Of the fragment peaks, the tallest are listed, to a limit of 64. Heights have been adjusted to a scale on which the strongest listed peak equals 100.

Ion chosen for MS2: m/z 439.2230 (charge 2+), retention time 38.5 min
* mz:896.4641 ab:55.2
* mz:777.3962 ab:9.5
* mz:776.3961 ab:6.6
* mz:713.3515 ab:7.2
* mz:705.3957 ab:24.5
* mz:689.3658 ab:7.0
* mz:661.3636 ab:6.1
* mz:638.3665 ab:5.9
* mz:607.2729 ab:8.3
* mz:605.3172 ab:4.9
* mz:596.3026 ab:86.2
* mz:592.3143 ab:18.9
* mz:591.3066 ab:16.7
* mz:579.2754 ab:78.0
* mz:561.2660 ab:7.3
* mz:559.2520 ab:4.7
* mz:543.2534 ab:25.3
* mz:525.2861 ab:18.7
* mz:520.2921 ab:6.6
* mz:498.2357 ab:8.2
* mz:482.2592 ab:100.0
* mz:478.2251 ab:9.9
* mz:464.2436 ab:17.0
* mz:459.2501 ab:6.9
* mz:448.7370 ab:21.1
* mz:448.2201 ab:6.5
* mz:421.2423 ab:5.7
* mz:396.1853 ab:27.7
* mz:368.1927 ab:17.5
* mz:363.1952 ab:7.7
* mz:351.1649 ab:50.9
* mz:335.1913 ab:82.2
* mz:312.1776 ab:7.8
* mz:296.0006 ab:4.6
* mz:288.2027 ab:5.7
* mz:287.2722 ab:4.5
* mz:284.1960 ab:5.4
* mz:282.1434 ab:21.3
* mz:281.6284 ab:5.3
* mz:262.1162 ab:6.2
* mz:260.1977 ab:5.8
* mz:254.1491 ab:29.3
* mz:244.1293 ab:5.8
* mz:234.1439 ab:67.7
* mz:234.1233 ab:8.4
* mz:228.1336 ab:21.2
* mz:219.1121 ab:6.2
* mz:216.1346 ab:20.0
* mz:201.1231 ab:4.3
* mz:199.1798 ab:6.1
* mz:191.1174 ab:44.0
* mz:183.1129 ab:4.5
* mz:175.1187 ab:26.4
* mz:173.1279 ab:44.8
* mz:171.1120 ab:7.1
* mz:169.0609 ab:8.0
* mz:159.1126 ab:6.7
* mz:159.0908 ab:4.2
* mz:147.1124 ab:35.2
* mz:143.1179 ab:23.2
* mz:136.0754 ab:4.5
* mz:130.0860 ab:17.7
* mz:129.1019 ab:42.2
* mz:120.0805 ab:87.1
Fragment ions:
y1 +K	147.1124
y2 +S	234.1439
y3 +T	335.1913
y4 +F	482.2592
y5 +N	596.3026
b2 +(-17.03)-QG	169.0609
b3 +L	282.1434
b4 +N	396.1853
b5 +F	543.2534
y1-H2O	129.1019
y1-NH3	130.0860
y2-H2O	216.1346
y4-H2O	464.2436
y5-NH3	579.2754
a3	254.1491
a4	368.1927
int GL-CO	143.1179
int GL	171.1120
int LN	228.1336
int NF-CO	234.1233
int NF	262.1162
immonium F	120.0805
Proposed peptide: (-17.03)-QGLNFTSK
Match confidence: 0.99
Also possible: none in contention
PTMs: cyclisation to pyroglutamate on the N-terminus; Theoretical neutral mass: 876.4341 Da; Intensity explained: 61%; Bonds covered: 6 of 7; Residues whose order the peaks leave open: Q1-G2

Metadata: The material is from Homo sapiens. Protein cleavage by trypsin. The peptide ions were fragmented by HCD.